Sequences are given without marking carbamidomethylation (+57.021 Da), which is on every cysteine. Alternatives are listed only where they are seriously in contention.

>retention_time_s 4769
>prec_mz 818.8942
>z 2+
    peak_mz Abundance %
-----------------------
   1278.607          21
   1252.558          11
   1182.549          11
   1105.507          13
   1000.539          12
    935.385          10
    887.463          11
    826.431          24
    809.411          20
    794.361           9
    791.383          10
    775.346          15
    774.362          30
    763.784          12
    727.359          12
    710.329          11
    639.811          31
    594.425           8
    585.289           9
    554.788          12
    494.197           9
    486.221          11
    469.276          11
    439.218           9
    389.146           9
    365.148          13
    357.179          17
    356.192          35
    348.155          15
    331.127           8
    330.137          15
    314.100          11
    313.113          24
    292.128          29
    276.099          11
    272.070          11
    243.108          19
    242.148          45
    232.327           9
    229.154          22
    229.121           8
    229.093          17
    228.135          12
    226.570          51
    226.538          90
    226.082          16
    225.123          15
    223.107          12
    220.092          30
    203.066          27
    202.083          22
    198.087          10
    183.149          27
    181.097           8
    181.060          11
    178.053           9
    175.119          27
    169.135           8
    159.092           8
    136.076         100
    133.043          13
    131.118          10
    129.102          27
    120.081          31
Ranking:
1. LQNLEEVVNSYQNS	0.99
PTMs: none | Monoisotopic mass: 1635.7740 Da | Error: -0.1 ppm | Protein: Uncharacterized protein (Ferpe_1377, H9UD60) | Protein positions: 247-260 | Species: Fervidobacterium pennivorans | Specificity: one end was not made by the enzyme
Fragment matches: 136.076: imm. Y, 242.148: b2, 356.192: b3, 220.092: y2, 203.066: y2-NH3, 826.431: b7, 202.083: y2-H2O, 809.411: b7-NH3, 357.179: int. NLE, 348.155: y3, 330.137: y3-H2O, 225.123: b2-NH3, 727.359: b6, 486.221: int. NLEE, 710.329: b6-NH3, 469.276: b4, 331.127: y3-NH3

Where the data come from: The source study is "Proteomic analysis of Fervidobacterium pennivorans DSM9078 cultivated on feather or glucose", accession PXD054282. Sample species: Fervidobacterium pennivorans DSM 9078. For digestion, trypsin was used. Mass spectrometer: Orbitrap Exploris 480.